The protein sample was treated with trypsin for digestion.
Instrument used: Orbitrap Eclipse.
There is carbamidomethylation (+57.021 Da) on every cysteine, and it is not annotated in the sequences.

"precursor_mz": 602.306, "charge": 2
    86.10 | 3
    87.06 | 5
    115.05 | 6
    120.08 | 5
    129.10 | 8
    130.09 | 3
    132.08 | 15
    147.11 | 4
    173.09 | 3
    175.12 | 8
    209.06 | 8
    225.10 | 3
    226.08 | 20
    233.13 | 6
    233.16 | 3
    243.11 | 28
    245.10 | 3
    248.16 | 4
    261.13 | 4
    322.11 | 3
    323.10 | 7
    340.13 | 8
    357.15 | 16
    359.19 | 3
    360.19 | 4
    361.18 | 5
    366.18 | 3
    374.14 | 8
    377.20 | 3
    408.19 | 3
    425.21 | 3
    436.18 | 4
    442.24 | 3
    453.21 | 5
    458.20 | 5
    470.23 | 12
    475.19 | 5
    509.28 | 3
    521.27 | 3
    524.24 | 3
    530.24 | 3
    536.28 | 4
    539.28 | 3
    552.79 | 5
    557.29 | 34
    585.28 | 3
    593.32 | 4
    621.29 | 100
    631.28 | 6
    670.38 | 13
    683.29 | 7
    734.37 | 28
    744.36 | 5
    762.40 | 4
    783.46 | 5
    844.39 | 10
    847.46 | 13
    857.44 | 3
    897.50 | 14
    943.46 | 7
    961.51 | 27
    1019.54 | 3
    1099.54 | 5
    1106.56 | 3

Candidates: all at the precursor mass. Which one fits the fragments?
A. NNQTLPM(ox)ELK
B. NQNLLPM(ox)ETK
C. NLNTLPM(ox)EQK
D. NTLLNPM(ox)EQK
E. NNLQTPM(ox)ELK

Best fit: B
Matched b and y ions by option: 5 for A, 11 for B, 1 for C, 1 for D and 4 for E.

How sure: near certain, 99%
Fragment annotation: 86.10: immonium L/I; 87.06: a1; 129.10: y1-H2O; 130.09: y1-NH3; 147.11: y1; 225.10: b2-H2O; 226.08: b2-NH3; 243.11: b2; 245.10: internal-PM(ox); 248.16: y2; 340.13: b3-NH3; 357.15: b3; 359.19: y3-H2O; 374.14: internal-PM(ox)E; 377.20: y3; 442.24: a4; 453.21: b4-NH3; 470.23: b4; 475.19: internal-PM(ox)ET; 524.24: y4; 536.28: y9-H2O^2; 557.29: y5-CH4SO; 621.29: y5; 670.38: y6-CH4SO; 734.37: y6; 783.46: y7-CH4SO; 847.46: y7; 897.50: y8-CH4SO; 961.51: y8